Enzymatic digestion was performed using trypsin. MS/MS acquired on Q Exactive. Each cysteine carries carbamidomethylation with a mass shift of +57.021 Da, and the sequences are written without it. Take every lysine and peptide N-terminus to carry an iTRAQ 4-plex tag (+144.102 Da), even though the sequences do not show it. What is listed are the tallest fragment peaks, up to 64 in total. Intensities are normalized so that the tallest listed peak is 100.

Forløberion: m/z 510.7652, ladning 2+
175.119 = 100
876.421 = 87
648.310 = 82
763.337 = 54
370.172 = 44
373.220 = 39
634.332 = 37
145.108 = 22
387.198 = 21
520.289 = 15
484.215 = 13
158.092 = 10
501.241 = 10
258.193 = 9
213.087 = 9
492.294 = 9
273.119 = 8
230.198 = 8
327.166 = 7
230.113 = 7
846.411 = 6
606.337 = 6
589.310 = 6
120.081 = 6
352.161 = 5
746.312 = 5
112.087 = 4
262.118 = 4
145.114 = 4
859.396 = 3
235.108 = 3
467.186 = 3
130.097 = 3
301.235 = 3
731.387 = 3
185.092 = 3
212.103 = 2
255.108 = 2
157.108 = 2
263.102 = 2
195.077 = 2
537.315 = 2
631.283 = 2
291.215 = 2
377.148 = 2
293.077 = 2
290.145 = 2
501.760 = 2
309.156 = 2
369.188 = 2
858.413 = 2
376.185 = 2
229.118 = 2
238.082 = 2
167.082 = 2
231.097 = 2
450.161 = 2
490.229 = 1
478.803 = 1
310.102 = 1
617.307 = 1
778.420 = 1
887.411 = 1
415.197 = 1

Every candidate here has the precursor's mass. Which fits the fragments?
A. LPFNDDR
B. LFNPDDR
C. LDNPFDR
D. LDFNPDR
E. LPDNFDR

The peptide is LDFNPDR (D). In terms of matched b and y ions, the counts are 6 for A, 6 for B, 8 for C, 12 for D and 6 for E.

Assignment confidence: secure
Identified fragments: 112.087 (immonium R-NH3); 120.081 (immonium F); 145.108 (cleaved tag); 157.108 (y1-H2O); 158.092 (y1-NH3); 175.119 (y1); 185.092 (int. PD-CO); 212.103 (int. NP); 213.087 (int. PD); 230.198 (a1); 235.108 (int. DF-CO); 258.193 (b1); 262.118 (int. FN); 263.102 (int. DF); 273.119 (y2-NH3); 290.145 (y2); 369.188 (y3-H2O); 370.172 (y3-NH3); 373.220 (b2); 377.148 (int. DFN); 387.198 (y3); 484.215 (y4-NH3); 492.294 (a3); 501.241 (y4); 501.760 (p-H2O++); 520.289 (b3); 606.337 (a4); 617.307 (b4-NH3); 631.283 (y5-NH3); 634.332 (b4); 648.310 (y5); 731.387 (b5); 746.312 (y6-NH3); 763.337 (y6); 846.411 (b6)